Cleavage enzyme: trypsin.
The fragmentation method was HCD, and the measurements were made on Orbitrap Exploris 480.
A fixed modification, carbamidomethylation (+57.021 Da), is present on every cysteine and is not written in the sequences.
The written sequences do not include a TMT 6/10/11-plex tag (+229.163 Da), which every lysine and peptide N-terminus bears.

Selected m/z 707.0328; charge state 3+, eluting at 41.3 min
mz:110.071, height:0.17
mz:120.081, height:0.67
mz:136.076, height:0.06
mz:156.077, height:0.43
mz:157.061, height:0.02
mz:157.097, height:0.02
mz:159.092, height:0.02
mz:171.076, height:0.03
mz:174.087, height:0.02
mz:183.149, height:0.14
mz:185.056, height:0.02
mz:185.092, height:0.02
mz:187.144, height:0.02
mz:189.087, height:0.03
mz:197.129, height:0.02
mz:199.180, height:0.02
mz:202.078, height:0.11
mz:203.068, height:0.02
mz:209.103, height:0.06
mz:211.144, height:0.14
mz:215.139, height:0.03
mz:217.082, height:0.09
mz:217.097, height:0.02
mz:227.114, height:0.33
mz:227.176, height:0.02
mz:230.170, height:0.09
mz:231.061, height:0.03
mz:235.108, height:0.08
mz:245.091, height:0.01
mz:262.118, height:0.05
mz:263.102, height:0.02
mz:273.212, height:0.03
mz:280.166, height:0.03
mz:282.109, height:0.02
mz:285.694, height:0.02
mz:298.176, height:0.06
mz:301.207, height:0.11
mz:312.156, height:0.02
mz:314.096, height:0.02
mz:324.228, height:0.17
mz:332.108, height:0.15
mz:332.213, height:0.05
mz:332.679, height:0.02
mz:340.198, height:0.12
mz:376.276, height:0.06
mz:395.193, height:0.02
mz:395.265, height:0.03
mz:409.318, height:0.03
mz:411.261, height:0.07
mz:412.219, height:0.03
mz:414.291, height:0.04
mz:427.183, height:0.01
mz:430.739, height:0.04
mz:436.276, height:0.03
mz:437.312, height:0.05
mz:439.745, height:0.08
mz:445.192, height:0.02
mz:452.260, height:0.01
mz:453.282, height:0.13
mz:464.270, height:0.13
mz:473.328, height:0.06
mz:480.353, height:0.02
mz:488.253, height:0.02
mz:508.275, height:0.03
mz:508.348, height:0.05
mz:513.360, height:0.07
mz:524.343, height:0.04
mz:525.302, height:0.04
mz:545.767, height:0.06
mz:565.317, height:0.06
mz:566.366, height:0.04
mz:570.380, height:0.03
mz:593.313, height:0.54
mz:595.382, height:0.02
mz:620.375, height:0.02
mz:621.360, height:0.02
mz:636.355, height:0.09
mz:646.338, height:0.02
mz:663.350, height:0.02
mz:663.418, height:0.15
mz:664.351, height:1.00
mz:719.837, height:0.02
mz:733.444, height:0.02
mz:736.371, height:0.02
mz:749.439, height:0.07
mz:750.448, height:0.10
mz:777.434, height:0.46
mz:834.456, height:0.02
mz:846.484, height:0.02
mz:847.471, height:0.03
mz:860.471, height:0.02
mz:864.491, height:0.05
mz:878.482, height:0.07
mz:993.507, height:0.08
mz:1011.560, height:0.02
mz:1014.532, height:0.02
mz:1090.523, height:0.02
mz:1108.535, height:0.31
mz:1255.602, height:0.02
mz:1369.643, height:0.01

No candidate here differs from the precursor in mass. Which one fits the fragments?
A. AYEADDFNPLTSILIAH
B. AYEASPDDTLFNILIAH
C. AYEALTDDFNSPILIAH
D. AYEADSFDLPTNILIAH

C, peptide AYEALTDDFNSPILIAH.

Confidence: secure
Assigned peaks: 110.07 Imm-H, 120.08 Imm-F, 136.08 Imm-Y, 156.08 y1, 157.10 internal SP-CO, 183.15 internal PI-CO, 185.09 internal SP, 187.14 internal LT-CO, 189.09 internal TD-CO, 197.13 internal LT-H2O, 199.18 internal IL-CO, 203.07 internal DD-CO, 209.10 y2-H2O, 211.14 internal PI, 215.14 internal LT, 217.08 internal TD, 227.11 y2, 227.18 internal IL, 230.17 tag ion, 231.06 internal DD, 235.11 internal DF-CO, 262.12 internal FN, 263.10 internal DF, 273.21 a1, 280.17 internal SPI-H2O, 298.18 internal SPI, 301.21 b1, 314.10 internal TDD-H2O, 324.23 internal PIL, 332.11 internal TDD, 332.21 y6++, 340.20 y3, 411.26 internal SPIL, 412.22 internal NSPI, 436.28 a2, 437.31 internal PILI, 445.19 internal LTDD, 453.28 y4, 464.27 b2, 508.35 internal PILIA, 565.32 a3, 566.37 y5, 593.31 b3, 636.36 a4, 646.34 b4-H2O, 663.42 y6, 664.35 b4, 749.44 a5, 750.45 y7, 777.43 b5, 846.48 y8-H2O, 847.47 y8-NH3, 860.47 b6-H2O, 864.49 y8, 878.48 b6, 993.51 b7, 1011.56 y9, 1090.52 b8-H2O, 1108.54 b8, 1255.60 b9, 1369.64 b10